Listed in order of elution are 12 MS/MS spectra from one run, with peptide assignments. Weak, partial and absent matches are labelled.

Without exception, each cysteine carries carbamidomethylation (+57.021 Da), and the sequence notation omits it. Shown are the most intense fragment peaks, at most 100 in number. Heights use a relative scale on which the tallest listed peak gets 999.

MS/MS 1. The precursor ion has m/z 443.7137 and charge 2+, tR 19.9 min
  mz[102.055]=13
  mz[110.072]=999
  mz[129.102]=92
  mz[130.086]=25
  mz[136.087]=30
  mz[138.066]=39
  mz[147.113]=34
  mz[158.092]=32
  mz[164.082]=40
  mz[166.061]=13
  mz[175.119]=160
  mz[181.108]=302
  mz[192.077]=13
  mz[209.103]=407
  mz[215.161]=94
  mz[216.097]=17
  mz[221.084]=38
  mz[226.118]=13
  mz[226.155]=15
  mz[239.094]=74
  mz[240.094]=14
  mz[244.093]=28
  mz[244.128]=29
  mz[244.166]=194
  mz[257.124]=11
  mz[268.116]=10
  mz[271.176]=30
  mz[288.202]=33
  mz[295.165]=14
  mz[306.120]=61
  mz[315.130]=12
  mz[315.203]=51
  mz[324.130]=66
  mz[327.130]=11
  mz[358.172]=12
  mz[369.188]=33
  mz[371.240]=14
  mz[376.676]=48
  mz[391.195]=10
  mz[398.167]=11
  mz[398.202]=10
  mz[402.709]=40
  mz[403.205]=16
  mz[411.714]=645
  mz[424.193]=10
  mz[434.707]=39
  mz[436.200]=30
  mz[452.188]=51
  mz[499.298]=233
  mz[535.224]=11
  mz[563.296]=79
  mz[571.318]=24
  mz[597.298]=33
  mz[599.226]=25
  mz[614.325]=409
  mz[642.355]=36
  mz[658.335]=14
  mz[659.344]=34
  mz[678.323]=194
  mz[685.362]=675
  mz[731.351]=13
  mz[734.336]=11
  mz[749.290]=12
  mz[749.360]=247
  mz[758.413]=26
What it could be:
- HADQM(ox)IR (prob. 50%)
- HADQM(ox)LR (prob. 50%)
I/L variants: identical fragment masses.
Precursor neutral mass: 885.413 Da
Explained peaks (top candidate):
  175.119 y1
  288.202 y2
  563.296 y4
  678.323 y5
  749.360 y6
  209.103 b2
  324.130 b3
  452.188 b4
  599.226 b5
  158.092 y1-17
  271.176 y2-17
  371.240 y3-64
  499.298 y4-64
  614.325 y5-64
  685.362 y6-64
  731.351 y6-18
  306.120 b3-18
  535.224 b5-64
  181.108 a2
  424.193 a4
  411.714 precursor-64^2
  434.707 precursor-18^2
  216.097 internal DQ-28
  244.093 internal DQ
  315.130 internal ADQ
  110.072 Imm-H

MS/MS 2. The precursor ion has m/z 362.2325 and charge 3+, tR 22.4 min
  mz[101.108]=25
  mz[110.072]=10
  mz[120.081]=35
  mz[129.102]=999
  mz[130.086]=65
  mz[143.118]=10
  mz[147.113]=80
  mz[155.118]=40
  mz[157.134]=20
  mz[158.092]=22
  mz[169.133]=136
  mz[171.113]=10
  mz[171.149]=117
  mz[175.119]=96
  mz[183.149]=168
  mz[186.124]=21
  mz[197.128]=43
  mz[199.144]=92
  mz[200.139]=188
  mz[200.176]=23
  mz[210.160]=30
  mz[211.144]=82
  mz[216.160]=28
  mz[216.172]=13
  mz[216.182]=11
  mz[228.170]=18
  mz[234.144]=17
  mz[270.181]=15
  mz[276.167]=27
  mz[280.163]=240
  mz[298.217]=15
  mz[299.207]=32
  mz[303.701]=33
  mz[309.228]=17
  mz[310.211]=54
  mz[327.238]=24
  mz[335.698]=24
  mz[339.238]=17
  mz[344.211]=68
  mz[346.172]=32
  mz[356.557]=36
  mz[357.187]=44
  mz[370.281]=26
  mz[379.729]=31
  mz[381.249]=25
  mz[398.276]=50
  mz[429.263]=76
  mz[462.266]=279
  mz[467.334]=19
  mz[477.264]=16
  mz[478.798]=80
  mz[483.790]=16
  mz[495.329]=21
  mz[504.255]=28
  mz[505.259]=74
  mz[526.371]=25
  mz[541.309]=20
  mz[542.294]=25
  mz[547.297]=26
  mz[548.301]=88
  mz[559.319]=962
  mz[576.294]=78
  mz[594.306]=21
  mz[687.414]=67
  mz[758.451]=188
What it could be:
- KVVAKPVSTR (prob. 99%)
Mass error: -0.7 ppm; Precursor neutral mass: 1083.676 Da
Explained peaks:
  175.119 y1
  276.167 y2
  462.266 y4
  559.319 y5
  280.163 y5^2
  687.414 y6
  344.211 y6^2
  758.451 y7
  379.729 y7^2
  429.263 y8^2
  478.798 y9^2
  228.170 b2
  327.238 b3
  398.276 b4
  526.371 b5
  158.092 y1-17
  346.172 y3-17
  541.309 y5-18
  542.294 y5-17
  335.698 y6-17^2
  210.160 b2-18
  211.144 b2-17
  309.228 b3-18
  310.211 b3-17
  155.118 b3-18^2
  381.249 b4-17
  303.701 b6-17^2
  101.108 a1
  200.176 a2
  370.281 a4
  356.557 precursor-17^3
  143.118 internal VA-28
  169.133 internal PV-28
  171.113 internal VA
  171.149 internal VV-28
  197.128 internal PV
  199.144 internal VV
  200.139 internal AK
  270.181 internal VVA
  299.207 internal VAK

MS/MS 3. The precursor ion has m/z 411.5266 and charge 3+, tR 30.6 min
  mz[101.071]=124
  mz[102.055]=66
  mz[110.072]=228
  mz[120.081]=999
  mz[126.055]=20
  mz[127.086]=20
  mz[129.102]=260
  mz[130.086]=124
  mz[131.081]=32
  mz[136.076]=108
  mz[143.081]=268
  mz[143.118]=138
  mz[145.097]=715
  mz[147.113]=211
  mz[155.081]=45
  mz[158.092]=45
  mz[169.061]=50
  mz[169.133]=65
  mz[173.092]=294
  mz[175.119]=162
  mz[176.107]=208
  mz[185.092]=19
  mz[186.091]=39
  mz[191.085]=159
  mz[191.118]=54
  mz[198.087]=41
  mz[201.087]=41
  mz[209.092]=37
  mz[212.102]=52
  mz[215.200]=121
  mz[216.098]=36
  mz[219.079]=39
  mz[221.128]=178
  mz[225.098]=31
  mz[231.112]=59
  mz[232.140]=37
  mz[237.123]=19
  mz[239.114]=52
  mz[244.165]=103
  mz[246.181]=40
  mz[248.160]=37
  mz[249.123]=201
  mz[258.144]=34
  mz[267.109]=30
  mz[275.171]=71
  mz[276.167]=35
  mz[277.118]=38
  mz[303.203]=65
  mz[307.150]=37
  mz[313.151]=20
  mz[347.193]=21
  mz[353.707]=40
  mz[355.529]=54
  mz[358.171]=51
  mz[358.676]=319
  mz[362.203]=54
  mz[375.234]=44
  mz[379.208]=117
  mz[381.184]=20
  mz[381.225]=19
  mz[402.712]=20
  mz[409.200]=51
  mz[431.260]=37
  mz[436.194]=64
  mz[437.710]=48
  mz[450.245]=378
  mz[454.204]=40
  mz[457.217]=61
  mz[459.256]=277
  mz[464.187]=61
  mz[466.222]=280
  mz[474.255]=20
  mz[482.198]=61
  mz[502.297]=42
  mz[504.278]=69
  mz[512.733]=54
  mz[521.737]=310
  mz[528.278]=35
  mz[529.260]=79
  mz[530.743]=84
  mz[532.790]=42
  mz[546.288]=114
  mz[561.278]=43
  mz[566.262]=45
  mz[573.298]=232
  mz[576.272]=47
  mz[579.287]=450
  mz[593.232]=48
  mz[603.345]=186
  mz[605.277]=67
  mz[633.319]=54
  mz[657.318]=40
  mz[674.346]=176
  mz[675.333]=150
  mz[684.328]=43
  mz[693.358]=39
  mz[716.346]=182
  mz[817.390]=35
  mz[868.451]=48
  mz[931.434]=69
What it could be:
- TAEGGTHEAGFR (prob. 99%)
Mass error: -0.2 ppm; Precursor neutral mass: 1231.558 Da
Explained peaks:
  175.119 y1
  379.208 y3
  450.245 y4
  579.287 y5
  716.346 y6
  358.676 y6^2
  817.390 y7
  409.200 y7^2
  437.710 y8^2
  931.434 y9
  466.222 y9^2
  530.743 y10^2
  566.262 y11^2
  173.092 b2
  158.092 y1-17
  561.278 y5-18
  457.217 y9-18^2
  521.737 y10-18^2
  155.081 b2-18
  145.097 a2
  198.087 internal GGT-18
  201.087 internal AE
  216.098 internal GGT
  239.114 internal TH
  267.109 internal HE
  102.055 Imm-E
  110.072 Imm-H
  120.081 Imm-F

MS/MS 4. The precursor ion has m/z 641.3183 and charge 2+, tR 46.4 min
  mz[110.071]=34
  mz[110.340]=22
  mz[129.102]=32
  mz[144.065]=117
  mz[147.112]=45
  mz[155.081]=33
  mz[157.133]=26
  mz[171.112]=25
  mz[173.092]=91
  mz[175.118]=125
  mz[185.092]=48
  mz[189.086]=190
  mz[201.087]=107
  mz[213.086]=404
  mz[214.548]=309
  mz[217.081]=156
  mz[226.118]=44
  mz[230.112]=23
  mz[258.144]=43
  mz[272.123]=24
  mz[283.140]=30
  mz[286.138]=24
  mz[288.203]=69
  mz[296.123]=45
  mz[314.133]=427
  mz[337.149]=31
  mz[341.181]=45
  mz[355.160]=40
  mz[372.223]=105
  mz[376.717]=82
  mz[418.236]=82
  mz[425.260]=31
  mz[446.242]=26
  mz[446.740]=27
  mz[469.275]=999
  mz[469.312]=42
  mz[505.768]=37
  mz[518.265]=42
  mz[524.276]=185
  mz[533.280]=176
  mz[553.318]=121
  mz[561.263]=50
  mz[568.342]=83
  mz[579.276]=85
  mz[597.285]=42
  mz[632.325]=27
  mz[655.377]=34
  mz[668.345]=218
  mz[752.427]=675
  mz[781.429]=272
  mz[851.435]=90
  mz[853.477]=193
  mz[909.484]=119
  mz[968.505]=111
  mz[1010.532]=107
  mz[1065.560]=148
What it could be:
- DTPDTPSVPPQK (prob. 99%)
Mass error: -2.2 ppm; Precursor neutral mass: 1280.622 Da
Explained peaks:
  147.112 y1
  372.223 y3
  469.275 y4
  568.342 y5
  655.377 y6
  752.427 y7
  376.717 y7^2
  853.477 y8
  968.505 y9
  1065.560 y10
  533.280 y10^2
  217.081 b2
  314.133 b3
  129.102 y1-18
  258.144 y2-17
  418.236 y8-18^2
  524.276 y10-18^2
  296.123 b3-18
  189.086 a2
  286.138 a3
  185.092 internal PS
  213.086 internal PD
  226.118 internal PQ
  597.285 internal PDTPSV

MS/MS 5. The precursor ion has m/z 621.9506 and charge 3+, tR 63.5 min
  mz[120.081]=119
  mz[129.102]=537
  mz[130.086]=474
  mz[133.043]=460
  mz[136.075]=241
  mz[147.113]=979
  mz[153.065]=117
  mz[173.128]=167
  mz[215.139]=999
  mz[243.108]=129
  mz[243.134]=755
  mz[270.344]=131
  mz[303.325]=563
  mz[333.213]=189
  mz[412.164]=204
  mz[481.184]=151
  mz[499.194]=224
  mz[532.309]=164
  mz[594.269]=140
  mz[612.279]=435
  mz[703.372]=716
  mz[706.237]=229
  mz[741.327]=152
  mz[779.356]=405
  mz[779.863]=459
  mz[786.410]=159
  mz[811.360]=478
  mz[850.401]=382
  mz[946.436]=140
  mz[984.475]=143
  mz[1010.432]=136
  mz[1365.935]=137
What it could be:
- IEPPGCSLCM(ox)GNQASVK (prob. 99%)
Mass error: -1.4 ppm; Precursor neutral mass: 1862.830 Da
Explained peaks:
  147.113 y1
  333.213 y3
  532.309 y5
  703.372 y7
  850.401 y8
  1010.432 y9
  811.360 y15^2
  243.134 b2
  741.327 b7
  129.102 y1-18
  130.086 y1-17
  786.410 y8-64
  946.436 y9-64
  779.356 y15-64^2
  215.139 a2
  243.108 internal NQ
  412.164 internal PPGC
  499.194 internal PPGCS
  612.279 internal PPGCSL
  133.043 Imm-C(cam)
  779.863 y15-64^2 13C

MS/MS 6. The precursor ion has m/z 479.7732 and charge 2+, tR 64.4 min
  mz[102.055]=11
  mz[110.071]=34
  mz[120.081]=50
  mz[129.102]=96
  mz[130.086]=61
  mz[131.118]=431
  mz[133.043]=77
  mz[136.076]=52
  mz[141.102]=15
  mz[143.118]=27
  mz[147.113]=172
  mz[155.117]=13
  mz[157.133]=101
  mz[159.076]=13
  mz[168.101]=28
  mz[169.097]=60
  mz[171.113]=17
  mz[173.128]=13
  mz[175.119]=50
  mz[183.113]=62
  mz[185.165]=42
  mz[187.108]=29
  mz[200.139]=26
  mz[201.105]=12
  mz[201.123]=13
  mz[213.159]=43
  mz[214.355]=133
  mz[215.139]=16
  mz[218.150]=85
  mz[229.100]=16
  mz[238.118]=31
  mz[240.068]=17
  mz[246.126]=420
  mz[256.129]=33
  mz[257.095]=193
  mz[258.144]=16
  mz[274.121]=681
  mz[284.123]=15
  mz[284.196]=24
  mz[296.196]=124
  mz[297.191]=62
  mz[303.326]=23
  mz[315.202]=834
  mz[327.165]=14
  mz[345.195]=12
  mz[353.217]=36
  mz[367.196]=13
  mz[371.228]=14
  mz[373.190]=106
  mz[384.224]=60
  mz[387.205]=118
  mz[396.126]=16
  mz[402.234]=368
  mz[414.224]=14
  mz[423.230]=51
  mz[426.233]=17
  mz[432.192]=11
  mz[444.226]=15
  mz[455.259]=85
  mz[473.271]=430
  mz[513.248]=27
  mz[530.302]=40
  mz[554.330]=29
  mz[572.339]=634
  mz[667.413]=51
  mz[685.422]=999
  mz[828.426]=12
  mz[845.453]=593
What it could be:
- ICLVASPAK (prob. 99%)
Mass error: +0.1 ppm; Precursor neutral mass: 957.532 Da
Explained peaks:
  147.113 y1
  218.150 y2
  315.202 y3
  402.234 y4
  473.271 y5
  572.339 y6
  685.422 y7
  845.453 y8
  423.230 y8^2
  274.121 b2
  387.205 b3
  129.102 y1-18
  130.086 y1-17
  200.139 y2-18
  201.123 y2-17
  297.191 y3-18
  384.224 y4-18
  455.259 y5-18
  554.330 y6-18
  667.413 y7-18
  828.426 y8-17
  414.224 y8-18^2
  246.126 a2
  141.102 internal PA-28
  143.118 internal VA-28
  159.076 internal AS
  169.097 internal PA
  171.113 internal VA
  185.165 internal LV-28
  213.159 internal LV
  238.118 internal ASP-18
  256.129 internal ASP
  258.144 internal VAS
  284.196 internal LVA
  327.165 internal ASPA
  371.228 internal LVAS
  373.190 internal CLV
  444.226 internal CLVA
  133.043 Imm-C(cam)

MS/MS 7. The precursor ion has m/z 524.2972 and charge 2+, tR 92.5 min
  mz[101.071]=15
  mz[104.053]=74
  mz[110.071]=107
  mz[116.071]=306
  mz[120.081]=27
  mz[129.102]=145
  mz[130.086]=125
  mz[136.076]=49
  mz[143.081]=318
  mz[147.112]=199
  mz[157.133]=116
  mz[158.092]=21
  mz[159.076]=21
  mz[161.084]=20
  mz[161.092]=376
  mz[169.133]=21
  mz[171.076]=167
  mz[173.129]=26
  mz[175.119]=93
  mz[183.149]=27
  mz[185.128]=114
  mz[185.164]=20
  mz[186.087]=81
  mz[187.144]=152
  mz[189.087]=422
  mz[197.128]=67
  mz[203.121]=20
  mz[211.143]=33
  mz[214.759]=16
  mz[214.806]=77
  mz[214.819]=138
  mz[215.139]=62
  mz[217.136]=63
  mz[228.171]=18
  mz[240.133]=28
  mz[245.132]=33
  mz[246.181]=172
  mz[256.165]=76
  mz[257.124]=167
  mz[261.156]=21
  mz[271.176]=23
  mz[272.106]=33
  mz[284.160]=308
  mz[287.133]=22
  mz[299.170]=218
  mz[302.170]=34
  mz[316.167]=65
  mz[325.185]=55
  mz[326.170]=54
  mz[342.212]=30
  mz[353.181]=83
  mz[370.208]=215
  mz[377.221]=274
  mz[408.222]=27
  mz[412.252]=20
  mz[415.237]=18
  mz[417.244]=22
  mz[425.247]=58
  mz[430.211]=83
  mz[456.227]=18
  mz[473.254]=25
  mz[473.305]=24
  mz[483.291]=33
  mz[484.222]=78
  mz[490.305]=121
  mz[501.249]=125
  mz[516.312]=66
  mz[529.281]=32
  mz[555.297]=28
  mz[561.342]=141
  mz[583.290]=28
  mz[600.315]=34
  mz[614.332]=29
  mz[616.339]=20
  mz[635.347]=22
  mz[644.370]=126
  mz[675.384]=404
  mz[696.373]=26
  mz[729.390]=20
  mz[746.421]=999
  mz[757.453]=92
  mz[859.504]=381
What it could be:
- STIANALMVK (prob. 99%)
Mass error: +0.4 ppm; Precursor neutral mass: 1046.580 Da
Explained peaks:
  147.112 y1
  246.181 y2
  377.221 y3
  490.305 y4
  561.342 y5
  675.384 y6
  746.421 y7
  859.504 y8
  189.087 b2
  302.170 b3
  129.102 y1-18
  130.086 y1-17
  228.171 y2-18
  729.390 y7-17
  171.076 b2-18
  284.160 b3-18
  161.092 a2
  157.133 internal IA-28
  158.092 internal AN-28
  185.128 internal IA
  186.087 internal AN
  187.144 internal TI-28
  197.128 internal TI-18
  215.139 internal TI
  217.136 internal LM-28
  245.132 internal LM
  257.124 internal ANA
  299.170 internal IAN
  316.167 internal ALM
  370.208 internal IANA
  415.237 internal ALMV
  430.211 internal NALM
  104.053 Imm-M

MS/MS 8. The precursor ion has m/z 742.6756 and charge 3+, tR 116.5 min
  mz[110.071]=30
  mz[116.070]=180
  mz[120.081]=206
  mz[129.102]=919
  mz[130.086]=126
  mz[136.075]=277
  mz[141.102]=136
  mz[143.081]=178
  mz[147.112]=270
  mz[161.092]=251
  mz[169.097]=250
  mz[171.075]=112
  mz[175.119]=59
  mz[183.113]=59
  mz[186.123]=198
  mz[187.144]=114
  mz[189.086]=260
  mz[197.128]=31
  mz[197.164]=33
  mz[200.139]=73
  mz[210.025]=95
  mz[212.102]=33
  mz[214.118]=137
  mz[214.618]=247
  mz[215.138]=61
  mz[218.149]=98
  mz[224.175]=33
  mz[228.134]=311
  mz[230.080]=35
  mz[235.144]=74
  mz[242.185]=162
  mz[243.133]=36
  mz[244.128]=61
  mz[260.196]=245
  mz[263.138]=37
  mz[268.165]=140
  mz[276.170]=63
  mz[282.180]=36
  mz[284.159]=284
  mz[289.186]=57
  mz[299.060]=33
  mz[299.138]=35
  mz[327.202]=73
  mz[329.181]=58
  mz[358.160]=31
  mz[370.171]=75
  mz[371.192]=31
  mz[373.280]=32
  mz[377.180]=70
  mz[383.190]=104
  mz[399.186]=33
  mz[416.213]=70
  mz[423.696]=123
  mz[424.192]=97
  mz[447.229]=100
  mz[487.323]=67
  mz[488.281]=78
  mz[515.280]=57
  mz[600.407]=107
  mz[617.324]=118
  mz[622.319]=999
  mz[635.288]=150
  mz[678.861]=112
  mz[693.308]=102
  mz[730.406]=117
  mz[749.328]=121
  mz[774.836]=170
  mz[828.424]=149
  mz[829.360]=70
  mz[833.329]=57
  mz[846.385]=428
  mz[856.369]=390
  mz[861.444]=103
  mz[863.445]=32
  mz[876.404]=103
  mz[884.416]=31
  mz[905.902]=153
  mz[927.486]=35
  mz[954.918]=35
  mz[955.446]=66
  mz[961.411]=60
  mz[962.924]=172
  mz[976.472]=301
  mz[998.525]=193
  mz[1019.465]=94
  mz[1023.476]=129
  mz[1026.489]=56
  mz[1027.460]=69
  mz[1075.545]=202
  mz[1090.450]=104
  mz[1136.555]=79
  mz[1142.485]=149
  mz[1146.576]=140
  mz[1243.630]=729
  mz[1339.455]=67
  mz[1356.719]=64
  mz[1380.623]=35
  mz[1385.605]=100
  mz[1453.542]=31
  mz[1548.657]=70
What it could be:
- FKIDEQDFIEDPNGMNASR (prob. 99%)
Mass error: -0.4 ppm; Precursor neutral mass: 2225.005 Da
Explained peaks:
  175.119 y1
  447.229 y4
  635.288 y6
  749.328 y7
  846.385 y8
  423.696 y8^2
  961.411 y9
  1090.450 y10
  276.170 b2
  876.404 b7
  1023.476 b8
  1136.555 b9
  1380.623 b11
  829.360 y8-17
  186.123 b3-18^2
  244.128 b4-17^2
  120.081 Imm-F

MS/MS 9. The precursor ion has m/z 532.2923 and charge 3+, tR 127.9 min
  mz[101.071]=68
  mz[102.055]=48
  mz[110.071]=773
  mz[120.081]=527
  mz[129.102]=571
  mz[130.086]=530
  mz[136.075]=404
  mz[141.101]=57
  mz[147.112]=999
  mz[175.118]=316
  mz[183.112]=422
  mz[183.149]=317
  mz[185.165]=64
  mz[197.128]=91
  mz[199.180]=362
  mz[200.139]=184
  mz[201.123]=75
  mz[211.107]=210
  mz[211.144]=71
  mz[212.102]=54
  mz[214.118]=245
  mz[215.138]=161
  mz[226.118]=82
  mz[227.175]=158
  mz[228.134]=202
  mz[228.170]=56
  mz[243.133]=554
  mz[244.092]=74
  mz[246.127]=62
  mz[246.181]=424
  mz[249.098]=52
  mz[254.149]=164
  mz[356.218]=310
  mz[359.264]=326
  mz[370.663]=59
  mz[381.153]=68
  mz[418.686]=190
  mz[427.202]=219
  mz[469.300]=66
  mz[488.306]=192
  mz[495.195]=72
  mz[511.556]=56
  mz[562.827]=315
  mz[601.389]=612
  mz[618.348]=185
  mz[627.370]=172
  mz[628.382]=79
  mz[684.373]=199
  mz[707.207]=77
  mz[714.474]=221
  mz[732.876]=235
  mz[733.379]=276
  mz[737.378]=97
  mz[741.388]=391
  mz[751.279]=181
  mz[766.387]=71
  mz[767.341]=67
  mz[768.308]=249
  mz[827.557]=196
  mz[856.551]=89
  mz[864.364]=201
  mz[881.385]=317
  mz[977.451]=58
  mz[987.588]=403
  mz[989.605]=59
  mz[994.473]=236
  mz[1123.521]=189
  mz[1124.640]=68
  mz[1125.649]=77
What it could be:
- LNDQHCLILELVK (prob. 99%)
Mass error: +0.1 ppm; Precursor neutral mass: 1593.855 Da
Explained peaks:
  147.112 y1
  246.181 y2
  359.264 y3
  488.306 y4
  601.389 y5
  714.474 y6
  827.557 y7
  987.588 y8
  1124.640 y9
  562.827 y9^2
  684.373 y11^2
  741.388 y12^2
  228.134 b2
  768.308 b6
  881.385 b7
  994.473 b8
  129.102 y1-18
  130.086 y1-17
  228.170 y2-18
  618.348 y10-17^2
  732.876 y12-17^2
  211.107 b2-17
  751.279 b6-17
  864.364 b7-17
  977.451 b8-17
  200.139 a2
  199.180 internal LI-28
  215.138 internal LE-28
  227.175 internal LI
  243.133 internal LE
  244.092 internal DQ
  356.218 internal ILE
  381.153 internal DQH
  469.300 internal LILE
  495.195 internal NDQH
  101.071 Imm-Q
  102.055 Imm-E
  110.071 Imm-H
  733.379 y12-17^2 13C
  1125.649 y9 13C

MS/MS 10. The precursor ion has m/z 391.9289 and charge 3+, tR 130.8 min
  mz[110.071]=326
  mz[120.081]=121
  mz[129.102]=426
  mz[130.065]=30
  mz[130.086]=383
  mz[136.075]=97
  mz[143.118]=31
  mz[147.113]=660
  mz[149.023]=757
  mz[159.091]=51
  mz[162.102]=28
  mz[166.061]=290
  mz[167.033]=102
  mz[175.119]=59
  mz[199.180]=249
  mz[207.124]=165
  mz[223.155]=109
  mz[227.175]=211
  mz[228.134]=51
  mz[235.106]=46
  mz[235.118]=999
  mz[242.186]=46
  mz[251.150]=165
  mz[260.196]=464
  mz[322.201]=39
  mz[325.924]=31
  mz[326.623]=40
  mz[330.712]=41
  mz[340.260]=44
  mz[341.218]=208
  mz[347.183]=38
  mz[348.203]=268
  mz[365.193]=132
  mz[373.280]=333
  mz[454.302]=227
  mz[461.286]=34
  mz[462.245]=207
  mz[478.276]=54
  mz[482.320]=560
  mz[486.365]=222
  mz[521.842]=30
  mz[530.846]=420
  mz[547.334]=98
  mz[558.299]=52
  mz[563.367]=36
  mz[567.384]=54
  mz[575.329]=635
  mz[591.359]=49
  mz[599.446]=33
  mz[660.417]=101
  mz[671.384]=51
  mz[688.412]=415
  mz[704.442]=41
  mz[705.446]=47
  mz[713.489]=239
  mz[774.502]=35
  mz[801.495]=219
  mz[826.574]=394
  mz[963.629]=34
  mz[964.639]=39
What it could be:
- IPHINILLLK (prob. 99%)
Mass error: +0.3 ppm; Precursor neutral mass: 1172.765 Da
Explained peaks:
  147.113 y1
  260.196 y2
  373.280 y3
  486.365 y4
  599.446 y5
  713.489 y6
  826.574 y7
  963.629 y8
  482.320 y8^2
  530.846 y9^2
  348.203 b3
  461.286 b4
  575.329 b5
  688.412 b6
  801.495 b7
  129.102 y1-18
  130.086 y1-17
  242.186 y2-18
  558.299 b5-17
  671.384 b6-17
  547.334 a5
  660.417 a6
  199.180 internal IL-28
  207.124 internal PH-28
  223.155 internal HI-28
  227.175 internal IL
  228.134 internal IN
  235.118 internal PH
  251.150 internal HI
  340.260 internal ILL
  341.218 internal INI
  365.193 internal HIN
  454.302 internal INIL
  462.245 internal PHIN
  478.276 internal HINI
  110.071 Imm-H
  964.639 y8 13C

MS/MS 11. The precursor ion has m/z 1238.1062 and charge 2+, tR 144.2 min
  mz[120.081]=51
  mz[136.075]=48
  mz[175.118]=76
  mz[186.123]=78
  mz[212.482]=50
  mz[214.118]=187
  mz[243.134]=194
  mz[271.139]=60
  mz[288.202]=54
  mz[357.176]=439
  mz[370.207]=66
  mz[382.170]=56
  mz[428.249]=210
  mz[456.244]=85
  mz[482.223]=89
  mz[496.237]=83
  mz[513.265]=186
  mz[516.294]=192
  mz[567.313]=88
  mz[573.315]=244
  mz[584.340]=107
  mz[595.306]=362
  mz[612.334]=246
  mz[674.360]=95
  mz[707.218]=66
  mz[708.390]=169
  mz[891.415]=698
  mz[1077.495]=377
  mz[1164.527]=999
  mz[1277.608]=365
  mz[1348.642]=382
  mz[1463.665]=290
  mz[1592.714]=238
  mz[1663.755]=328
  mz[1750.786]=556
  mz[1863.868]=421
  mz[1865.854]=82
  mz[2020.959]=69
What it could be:
- LENVGVLSAEDALSWGCTGPMLR (prob. 99%)
Mass error: +1.8 ppm; Precursor neutral mass: 2474.198 Da
Explained peaks:
  175.118 y1
  288.202 y2
  516.294 y4
  573.315 y5
  674.360 y6
  891.415 y8
  1077.495 y9
  1164.527 y10
  1277.608 y11
  1348.642 y12
  1463.665 y13
  1592.714 y14
  1663.755 y15
  1750.786 y16
  1863.868 y17
  243.134 b2
  357.176 b3
  456.244 b4
  513.265 b5
  612.334 b6
  496.237 b5-17
  595.306 b6-17
  708.390 b7-17
  428.249 a4
  584.340 a6
  186.123 internal NV-28
  214.118 internal NV
  271.139 internal NVG
  370.207 internal NVGV

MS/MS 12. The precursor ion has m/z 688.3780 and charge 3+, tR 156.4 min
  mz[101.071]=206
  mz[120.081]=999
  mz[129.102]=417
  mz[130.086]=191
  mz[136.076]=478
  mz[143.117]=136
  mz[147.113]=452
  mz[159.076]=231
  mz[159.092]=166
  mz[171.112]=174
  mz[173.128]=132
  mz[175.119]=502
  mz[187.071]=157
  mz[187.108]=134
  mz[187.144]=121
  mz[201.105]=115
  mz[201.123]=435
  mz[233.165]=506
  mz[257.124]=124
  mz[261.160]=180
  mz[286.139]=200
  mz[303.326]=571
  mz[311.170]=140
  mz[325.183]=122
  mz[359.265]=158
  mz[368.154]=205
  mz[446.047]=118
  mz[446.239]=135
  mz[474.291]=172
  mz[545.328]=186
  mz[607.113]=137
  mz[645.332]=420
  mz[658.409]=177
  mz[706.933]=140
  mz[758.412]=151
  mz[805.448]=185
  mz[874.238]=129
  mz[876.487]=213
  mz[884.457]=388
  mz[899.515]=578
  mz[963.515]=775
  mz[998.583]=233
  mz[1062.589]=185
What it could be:
- FLQGAGAIGSVVSAM(ox)IADLVK (prob. 99%)
Mass error: -0.5 ppm; Precursor neutral mass: 2062.112 Da
Explained peaks:
  147.113 y1
  359.265 y3
  474.291 y4
  545.328 y5
  658.409 y6
  805.448 y7
  876.487 y8
  963.515 y9
  1062.589 y10
  261.160 b2
  446.239 b4
  645.332 b7
  758.412 b8
  129.102 y1-18
  130.086 y1-17
  899.515 y9-64
  998.583 y10-64
  884.457 b10-18
  233.165 a2
  143.117 internal IG-28
  159.076 internal SA
  171.112 internal IG
  187.071 internal AD
  187.108 internal SV
  257.124 internal QGA
  101.071 Imm-Q
  120.081 Imm-F

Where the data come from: The sample: organism: microbial mat metagenome (Epsilon- and Gammaproteobacteria); material: filamentous microbial biofilm; setting: shallow-water marine gas vent, about 3 m depth; extract: total protein, Laemmli buffer and urea, in-gel trypsin digest; method: label-free nanoLC-MS/MS, C18, Q Exactive HF, data-dependent acquisition. Proteins were digested with trypsin.